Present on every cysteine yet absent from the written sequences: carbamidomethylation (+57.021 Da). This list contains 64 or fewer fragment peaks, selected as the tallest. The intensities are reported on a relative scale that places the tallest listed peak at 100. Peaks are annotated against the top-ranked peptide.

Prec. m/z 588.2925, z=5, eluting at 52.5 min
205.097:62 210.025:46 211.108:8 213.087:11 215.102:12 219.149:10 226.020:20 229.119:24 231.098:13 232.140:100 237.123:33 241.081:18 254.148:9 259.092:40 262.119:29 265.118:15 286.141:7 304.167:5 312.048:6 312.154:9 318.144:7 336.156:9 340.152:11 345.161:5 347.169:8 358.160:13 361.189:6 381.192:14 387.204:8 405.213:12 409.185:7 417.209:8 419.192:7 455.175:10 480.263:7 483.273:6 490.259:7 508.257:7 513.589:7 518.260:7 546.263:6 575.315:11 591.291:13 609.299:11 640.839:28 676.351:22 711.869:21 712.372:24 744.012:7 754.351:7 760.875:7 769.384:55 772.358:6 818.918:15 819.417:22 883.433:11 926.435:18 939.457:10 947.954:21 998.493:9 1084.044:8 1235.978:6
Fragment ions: 205.097: b2, 211.108: internal VE-H2O, 215.102: internal VD, 229.119: internal VE, 231.098: internal EE-CO, 232.140: y2, 237.123: internal TY-CO, 241.081: internal EE-H2O, 259.092: internal EE, 262.119: b3, 265.118: internal TY, 286.141: internal VDA, 304.167: internal GFV, 318.144: internal TYA-H2O, 336.156: internal TYA, 340.152: internal VEE-H2O, 347.169: y3, 358.160: internal VEE, 381.192: a4, 405.213: internal GFVT, 409.185: b4, 480.263: a5, 508.257: b5, 575.315: y10 2+, 591.291: b6-H2O, 609.299: b6, 640.839: y11 2+, 676.351: y12 2+, 711.869: y13 2+, 712.372: y13 2+ isotope, 754.351: b7-H2O, 760.875: y14-NH3 2+, 769.384: y14 2+, 772.358: b7, 818.918: y15 2+, 819.417: y15 2+ isotope, 883.433: y16 2+, 926.435: b9-H2O, 939.457: y17-NH3 2+, 947.954: y17 2+
Possible peptides:
1. GFGFVTYATVEEVDAAMNARPHKVDGR [near certain]
Molecular formula: C129H197N37O40S | Precursor error: +0.7 ppm

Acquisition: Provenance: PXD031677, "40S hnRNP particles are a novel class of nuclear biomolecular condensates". Sample organism: Homo sapiens. Cleaved with trypsin.